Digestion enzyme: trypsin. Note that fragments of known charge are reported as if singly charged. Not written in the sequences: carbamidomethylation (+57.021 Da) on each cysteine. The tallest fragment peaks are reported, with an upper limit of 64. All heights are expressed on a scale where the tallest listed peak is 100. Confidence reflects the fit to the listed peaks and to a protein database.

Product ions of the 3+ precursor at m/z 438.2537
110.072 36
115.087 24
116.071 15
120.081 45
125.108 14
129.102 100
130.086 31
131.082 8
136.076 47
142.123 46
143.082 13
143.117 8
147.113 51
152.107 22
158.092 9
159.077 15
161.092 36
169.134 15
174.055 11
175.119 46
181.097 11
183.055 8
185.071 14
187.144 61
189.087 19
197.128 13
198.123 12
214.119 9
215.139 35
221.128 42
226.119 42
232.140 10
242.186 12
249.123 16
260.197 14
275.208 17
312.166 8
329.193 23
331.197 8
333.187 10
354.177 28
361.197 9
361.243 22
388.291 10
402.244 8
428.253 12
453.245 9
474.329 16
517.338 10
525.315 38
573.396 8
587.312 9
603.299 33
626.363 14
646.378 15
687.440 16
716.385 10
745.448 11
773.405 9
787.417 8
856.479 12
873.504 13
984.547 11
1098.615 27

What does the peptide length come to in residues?
11 residues long.

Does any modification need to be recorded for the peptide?
None.

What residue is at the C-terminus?
The residue is lysine (K).

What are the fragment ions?
129.102 = y1-H2O+ | 187.144 = a2+ | 147.113 = y1+ | 215.139 = b2+ | 130.086 = y1-NH3+ | 354.177 = internal PQQ | 1098.615 = y9+ | 275.208 = y2+ | 646.378 = y5+ | 197.128 = b2-H2O+ | 873.504 = y7+ | 428.253 = y7-H2O++ | 856.479 = y7-NH3+ | 745.448 = y6+ | 388.291 = y3+ | 517.338 = y4+ | 453.245 = internal PQQV

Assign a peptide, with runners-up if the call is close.
1) LTPQQVEELKK (very strong)

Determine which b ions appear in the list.
b2.

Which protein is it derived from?
RNA helicase (LOC118269051, A0A9R0F0L9, Spodoptera frugiperda), residues 237 to 247; number of other genes with the same peptide: 2.

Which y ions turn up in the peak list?
y1, y2, y3, y4, y5, y6, y7 and y9.

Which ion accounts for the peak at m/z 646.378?
Assignment for m/z 646.378: y5+, i.e. the last 5 residues (EELKK), charge 1+.